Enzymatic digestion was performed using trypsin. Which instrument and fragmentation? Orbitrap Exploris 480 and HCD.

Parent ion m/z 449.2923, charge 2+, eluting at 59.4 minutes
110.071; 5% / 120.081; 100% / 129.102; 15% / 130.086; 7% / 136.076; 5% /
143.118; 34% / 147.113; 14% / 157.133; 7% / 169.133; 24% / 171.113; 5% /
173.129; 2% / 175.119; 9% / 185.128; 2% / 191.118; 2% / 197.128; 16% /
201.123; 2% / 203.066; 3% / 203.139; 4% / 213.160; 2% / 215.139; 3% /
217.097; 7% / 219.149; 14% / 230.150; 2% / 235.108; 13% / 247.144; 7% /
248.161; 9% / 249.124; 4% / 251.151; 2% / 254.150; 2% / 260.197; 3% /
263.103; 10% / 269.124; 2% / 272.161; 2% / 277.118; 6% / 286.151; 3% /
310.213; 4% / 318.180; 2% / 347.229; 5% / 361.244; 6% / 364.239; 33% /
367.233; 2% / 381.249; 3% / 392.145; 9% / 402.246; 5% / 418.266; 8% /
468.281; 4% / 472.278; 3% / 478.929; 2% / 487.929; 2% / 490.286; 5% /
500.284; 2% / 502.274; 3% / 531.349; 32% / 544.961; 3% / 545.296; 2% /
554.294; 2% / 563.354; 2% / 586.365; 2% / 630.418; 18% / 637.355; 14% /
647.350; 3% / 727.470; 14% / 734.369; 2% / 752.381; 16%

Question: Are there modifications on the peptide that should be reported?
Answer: No reportable modification.

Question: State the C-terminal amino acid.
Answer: Lysine [K].

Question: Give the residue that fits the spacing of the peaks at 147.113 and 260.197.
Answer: The gap comes to 113.084. The residue that fits is leucine or isoleucine (L/I), residue mass 113.084.

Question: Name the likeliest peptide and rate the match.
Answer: GIPVIASIK
Estimated probability: 99%

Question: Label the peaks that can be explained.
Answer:
143.118 → a2
364.239 → y7 2+
531.349 → y5
630.418 → y6
129.102 → y1-H2O
727.470 → y7
147.113 → y1
418.266 → y4
130.086 → y1-NH3
171.113 → b2
347.229 → y3
468.281 → int. PVIAS
310.213 → int. IPV
260.197 → y2
381.249 → int. PVIA
201.123 → y4-NH3 2+
272.161 → int. IAS
367.233 → b4
254.150 → int. IAS-H2O
Probably mixed in: FDFELTK, charge 2, m/z 450.23; its peaks: y2 248.161, b2 263.103, y3 361.244, y4 490.286, y5 637.355, y6 752.381